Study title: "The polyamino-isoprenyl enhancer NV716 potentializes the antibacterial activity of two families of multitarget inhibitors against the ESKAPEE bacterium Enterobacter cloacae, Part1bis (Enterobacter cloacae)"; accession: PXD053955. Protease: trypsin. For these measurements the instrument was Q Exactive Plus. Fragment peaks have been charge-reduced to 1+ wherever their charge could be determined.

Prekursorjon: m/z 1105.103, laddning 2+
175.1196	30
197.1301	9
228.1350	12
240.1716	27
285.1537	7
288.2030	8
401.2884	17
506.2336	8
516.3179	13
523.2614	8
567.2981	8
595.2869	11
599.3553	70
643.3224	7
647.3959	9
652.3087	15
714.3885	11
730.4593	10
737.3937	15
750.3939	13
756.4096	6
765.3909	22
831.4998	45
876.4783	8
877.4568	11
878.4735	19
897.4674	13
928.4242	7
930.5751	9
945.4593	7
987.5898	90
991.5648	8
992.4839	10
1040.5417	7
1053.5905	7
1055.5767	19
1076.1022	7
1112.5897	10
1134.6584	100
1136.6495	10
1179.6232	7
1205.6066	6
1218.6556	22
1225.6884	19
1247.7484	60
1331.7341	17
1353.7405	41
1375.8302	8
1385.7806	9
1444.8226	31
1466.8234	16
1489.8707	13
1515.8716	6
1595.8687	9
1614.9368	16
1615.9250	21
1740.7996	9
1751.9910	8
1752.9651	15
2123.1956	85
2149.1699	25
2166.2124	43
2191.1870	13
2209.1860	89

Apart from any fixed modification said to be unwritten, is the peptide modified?
Negative.

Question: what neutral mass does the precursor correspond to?
The value is 2208.191 Da, the product of (m/z − 1.00728) and 2.

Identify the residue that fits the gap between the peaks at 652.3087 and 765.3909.
Peak-to-peak difference 113.0822; matches leucine or isoleucine (L/I), residue mass 113.0841.

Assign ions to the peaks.
* 175.12 = y1
* 877.46 = y8
* 992.48 = y9
* 1218.66 = y11
* 1331.73 = y12
* 1444.82 = y13
* 1614.94 = y15
* 1751.99 = y16
* 1055.58 = y19^2
* 595.29 = b5
* 652.31 = b6
* 765.39 = b7
* 878.47 = b8
* 991.56 = b9
* 737.39 = a7

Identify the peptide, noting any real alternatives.
VTQEHGILLILDEVQAGFAR - 99%

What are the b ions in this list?
b5, b6, b7, b8 and b9.

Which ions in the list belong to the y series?
y1, y8, y9, y11, y12, y13, y15, y16 and y19.

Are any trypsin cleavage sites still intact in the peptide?
Missed sites: 0.

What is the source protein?
Diaminobutyrate--2-oxoglutarate transaminase (DN595_09160, A0AB37VMP6), residues 252 to 271 (not unique: other genes encoding it, 6).